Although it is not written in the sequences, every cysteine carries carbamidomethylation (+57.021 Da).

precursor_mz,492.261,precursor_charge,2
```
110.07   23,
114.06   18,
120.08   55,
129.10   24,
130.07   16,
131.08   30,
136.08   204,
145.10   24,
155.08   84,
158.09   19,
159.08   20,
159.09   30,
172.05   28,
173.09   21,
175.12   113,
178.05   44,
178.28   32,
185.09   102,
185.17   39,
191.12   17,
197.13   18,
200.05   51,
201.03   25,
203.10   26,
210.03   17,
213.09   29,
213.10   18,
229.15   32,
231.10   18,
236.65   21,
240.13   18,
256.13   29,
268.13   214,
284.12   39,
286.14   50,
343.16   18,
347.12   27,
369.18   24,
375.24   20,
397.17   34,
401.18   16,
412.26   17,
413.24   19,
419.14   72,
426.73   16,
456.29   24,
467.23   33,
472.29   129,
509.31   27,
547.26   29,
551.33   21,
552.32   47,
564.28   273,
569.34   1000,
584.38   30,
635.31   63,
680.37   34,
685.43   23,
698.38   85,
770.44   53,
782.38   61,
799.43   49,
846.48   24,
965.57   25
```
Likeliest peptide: (ac)-AATEPPSLR - secure
Mods: acetylation on the N-terminus
Molecular formula: C42H70N12O15
Calculated mass: 982.5084 Da
Bond coverage: 7 of 8
Peak annotations: {"b1": 114.06, "int. AT-28": 145.10, "int. AT-18": 155.08, "y1-17": 158.09, "int. AT": 173.09, "y1": 175.12, "b2": 185.09, "int. TE-28": 203.10, "int. TE-18": 213.09, "int. TE": 231.10, "y4^2+": 236.65, "b3-18": 268.13, "b3": 286.14, "y3": 375.24, "b4-18": 397.17, "y8-18^2+": 426.73, "y4": 472.29, "y5-18": 551.33, "y5-17": 552.32, "y5": 569.34, "y6-18": 680.37, "y6": 698.38, "y7": 799.43}

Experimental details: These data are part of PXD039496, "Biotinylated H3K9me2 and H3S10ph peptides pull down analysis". The sample was prepared from Mus musculus. Experimental condition: strain: EGFP-SSC cell line; material: spermatogonial stem cell lysate; time: 48 h differentiation co-culture; extract: biotin-streptavidin peptide pull-down, on-bead digest. Protease: trypsin. MS used: Orbitrap Fusion Lumos. Where isotope peaks gave a fragment's charge, it was converted to its singly charged m/z.